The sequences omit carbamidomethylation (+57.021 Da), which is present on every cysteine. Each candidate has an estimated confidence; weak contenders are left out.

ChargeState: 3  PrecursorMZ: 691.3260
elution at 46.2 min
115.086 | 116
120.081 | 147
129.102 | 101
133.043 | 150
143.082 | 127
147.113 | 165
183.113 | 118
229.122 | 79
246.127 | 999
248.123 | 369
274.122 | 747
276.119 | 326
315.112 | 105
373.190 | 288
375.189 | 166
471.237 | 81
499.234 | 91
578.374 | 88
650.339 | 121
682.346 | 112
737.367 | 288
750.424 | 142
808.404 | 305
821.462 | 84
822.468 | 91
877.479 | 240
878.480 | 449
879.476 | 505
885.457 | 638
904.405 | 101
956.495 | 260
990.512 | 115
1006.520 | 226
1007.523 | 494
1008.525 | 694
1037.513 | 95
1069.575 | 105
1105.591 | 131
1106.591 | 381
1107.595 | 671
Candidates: {"AALDFEQEMGTAASSSSLEK": "highly likely"}
Modified residues: none
Cleavages seen: 7 of 19
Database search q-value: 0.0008
Termini: one end was not made by the enzyme
Assignments:
115.086 | 116 <a2>
120.081 | 147 <imm(F)>
129.102 | 101 <y1-H2O>
133.043 | 150 <n/a>
143.082 | 127 <b2>
147.113 | 165 <y1>
183.113 | 118 <n/a>
229.122 | 79 <n/a>
246.127 | 999 <n/a>
248.123 | 369 <n/a>
274.122 | 747 <n/a>
276.119 | 326 <n/a>
315.112 | 105 <n/a>
373.190 | 288 <n/a>
375.189 | 166 <n/a>
471.237 | 81 <n/a>
499.234 | 91 <n/a>
578.374 | 88 <n/a>
650.339 | 121 <y6>
682.346 | 112 <n/a>
737.367 | 288 <y7>
750.424 | 142 <n/a>
808.404 | 305 <y8>
821.462 | 84 <n/a>
822.468 | 91 <n/a>
877.479 | 240 <n/a>
878.480 | 449 <n/a>
879.476 | 505 <n/a>
885.457 | 638 <n/a>
904.405 | 101 <b8>
956.495 | 260 <n/a>
990.512 | 115 <n/a>
1006.520 | 226 <n/a>
1007.523 | 494 <n/a>
1008.525 | 694 <n/a>
1037.513 | 95 <y11>
1069.575 | 105 <n/a>
1105.591 | 131 <n/a>
1106.591 | 381 <n/a>
1107.595 | 671 <n/a>

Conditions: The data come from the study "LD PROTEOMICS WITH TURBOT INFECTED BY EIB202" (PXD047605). Organism(s): Scophthalmus maximus. Liver homogenised in sucrose buffer, lipid droplets purified by ultracentrifugation and washing, proteins extracted; 4D label-free LC-MS/MS on Q Exactive HF. Recorded for this sample: material: liver lipid droplets; time: 48 hours post-injection; treatment: PBS injection (control). Digestion: trypsin. The mass spectrometer used was Q Exactive HF, with HCD as the fragmentation method.